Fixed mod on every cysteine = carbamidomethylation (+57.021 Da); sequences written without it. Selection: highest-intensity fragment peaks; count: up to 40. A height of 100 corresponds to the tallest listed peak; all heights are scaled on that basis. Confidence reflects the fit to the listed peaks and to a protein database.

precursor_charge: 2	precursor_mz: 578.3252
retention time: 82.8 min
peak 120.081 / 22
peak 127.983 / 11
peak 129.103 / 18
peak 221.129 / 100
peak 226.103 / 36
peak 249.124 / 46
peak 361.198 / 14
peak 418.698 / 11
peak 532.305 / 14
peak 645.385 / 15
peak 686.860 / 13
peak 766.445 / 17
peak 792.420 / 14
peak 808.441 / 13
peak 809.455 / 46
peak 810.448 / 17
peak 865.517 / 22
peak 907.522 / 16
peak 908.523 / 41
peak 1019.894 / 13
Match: TFVYLK[Carbamyl]WR
Assignment confidence: 90%
Calculated mass: 1154.6237 Da; Share of listed intensity explained: 48%; Species: Pogona vitticeps; Order not shown by the fragments: T1-F2, W7-R8
Marked peaks:
* 120.081 = Imm-F
* 221.129 = a2
* 249.124 = b2
* 361.198 = y2
* 532.305 = y3
* 645.385 = y4
* 808.441 = y5
* 907.522 = y6

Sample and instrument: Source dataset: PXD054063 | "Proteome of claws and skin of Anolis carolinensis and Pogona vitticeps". The study's record names Anolis carolinensis and Pogona vitticeps. Tissue lysed in urea/thiourea/CHAPSO/DTT at 70 °C, homogenized, reduced, alkylated, SP3 bead cleanup, trypsin/LysC digestion, SPE; nano-LC Ultimate 3000 with Orbitrap Exploris 480 and FAIMS. Experimental condition: material: back skin. Proteins were proteolysed with trypsin. The fragmentation method was HCD, and the measurements were made on Orbitrap Exploris 480.